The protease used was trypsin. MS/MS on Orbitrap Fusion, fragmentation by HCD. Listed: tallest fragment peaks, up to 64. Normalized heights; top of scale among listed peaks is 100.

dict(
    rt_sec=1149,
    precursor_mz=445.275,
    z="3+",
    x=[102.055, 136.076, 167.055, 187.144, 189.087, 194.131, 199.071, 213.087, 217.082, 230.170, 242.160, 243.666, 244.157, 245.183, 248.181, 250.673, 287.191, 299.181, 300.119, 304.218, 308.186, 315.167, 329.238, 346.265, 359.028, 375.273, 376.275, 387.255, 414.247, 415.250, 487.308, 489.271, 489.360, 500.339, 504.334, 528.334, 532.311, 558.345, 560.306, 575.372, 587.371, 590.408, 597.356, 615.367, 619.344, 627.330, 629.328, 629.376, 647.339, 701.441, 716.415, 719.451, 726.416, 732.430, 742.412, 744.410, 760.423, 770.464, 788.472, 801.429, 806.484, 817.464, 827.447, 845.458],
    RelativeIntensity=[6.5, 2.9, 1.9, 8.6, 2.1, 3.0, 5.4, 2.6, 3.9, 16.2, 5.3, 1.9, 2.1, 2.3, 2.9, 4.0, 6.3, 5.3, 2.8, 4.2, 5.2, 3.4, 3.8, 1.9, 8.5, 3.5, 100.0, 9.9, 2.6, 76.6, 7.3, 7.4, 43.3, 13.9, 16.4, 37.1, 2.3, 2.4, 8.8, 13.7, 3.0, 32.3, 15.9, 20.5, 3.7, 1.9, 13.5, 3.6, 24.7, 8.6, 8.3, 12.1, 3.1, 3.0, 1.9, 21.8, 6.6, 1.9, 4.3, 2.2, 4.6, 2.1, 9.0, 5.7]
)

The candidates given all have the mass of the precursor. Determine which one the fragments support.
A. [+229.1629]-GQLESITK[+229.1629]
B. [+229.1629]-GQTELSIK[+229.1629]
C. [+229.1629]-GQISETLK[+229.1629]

The peptide is [+229.1629]-GQISETLK[+229.1629] (C). Count of matched b and y ions: 7 for A, 6 for B and 12 for C.

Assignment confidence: 99%
Explained peaks:
m/z 376.275: y1 +K[+229.1629]
m/z 489.360: y2 +L
m/z 245.183: y2++
m/z 590.408: y3 +T
m/z 719.451: y4 +E
m/z 806.484: y5 +S
m/z 287.191: b1 +[+229.1629]-G
m/z 415.250: b2 +Q
m/z 528.334: b3 +I
m/z 615.367: b4 +S
m/z 744.410: b5 +E
m/z 845.458: b6 +T
m/z 701.441: y4-H2O
m/z 788.472: y5-H2O
m/z 597.356: b4-H2O
m/z 827.447: b6-H2O
m/z 387.255: a2
m/z 500.339: a3
m/z 587.371: a4
m/z 716.415: a5
m/z 817.464: a6
m/z 189.087: int(SE-CO)
m/z 199.071: int(SE-H2O)
m/z 217.082: int(SE)
m/z 102.055: immonium E
m/z 230.170: cleaved tag
Likely also present: [+229.1629]-VC[+57.0215]ASLAQK[+229.1629] (3+, m/z 445.60): b2 489.271, y2 504.334, b3 560.306, y3 575.372, b4 647.339, b5 760.423